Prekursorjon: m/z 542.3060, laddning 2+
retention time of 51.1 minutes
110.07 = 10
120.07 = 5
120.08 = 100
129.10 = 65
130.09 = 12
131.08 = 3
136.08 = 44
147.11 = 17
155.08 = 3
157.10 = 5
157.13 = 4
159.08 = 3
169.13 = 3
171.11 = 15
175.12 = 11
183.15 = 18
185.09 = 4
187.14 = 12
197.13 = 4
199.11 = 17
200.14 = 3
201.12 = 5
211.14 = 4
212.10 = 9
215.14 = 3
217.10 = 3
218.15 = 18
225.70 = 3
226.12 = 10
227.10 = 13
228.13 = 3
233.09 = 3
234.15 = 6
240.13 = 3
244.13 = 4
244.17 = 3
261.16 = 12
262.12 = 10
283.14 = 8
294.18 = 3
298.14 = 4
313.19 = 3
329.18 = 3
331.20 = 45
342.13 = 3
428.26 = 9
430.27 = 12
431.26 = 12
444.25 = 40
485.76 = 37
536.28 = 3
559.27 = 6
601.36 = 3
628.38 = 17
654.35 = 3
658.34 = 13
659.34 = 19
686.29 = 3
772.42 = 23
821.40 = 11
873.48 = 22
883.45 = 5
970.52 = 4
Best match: IPTLNDVPSK
Match probability: 0.99
Molecular formula: C48H82N12O16 | Monoisotopic mass: 1082.5972 Da | Precursor mass error: +0.3 ppm | Explained intensity: 38% | Cleavages seen: 8 of 9 | Protein match: FAD-binding PCMH-type domain-containing protein (LOC101252744, A0A3Q7IYN3) | Position in protein: 1203-1212 | Taxon: Solanum lycopersicum
Fragment annotation: 129.10 y(1)-H2O, 331.20 y(3), 485.76 y(9)(2+), 772.42 y(7), 873.48 y(8), 659.34 y(6), 183.15 a(2), 147.11 y(1), 130.09 y(1)-NH3, 430.27 y(4), 234.15 y(2), 970.52 y(9), 211.14 b(2), 329.18 internal-TLN, 313.19 y(3)-H2O, 654.35 b(6), 294.18 b(3)-H2O
Probable co-eluting peptide: GGFYVDPEAK, 2+, precursor 541.76. Ions: 218.15 y(2), 262.12 b(3), 444.25 y(4), 559.27 y(5), 658.34 y(6)

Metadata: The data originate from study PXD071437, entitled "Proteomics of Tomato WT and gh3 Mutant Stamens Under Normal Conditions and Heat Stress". In terms of species, the sample is from Solanum lycopersicum. Sample details: strain: Micro-Tom; material: stamens from 10 mm floral buds. The peptides come from proteins digested with trypsin. Data acquired on Q Exactive.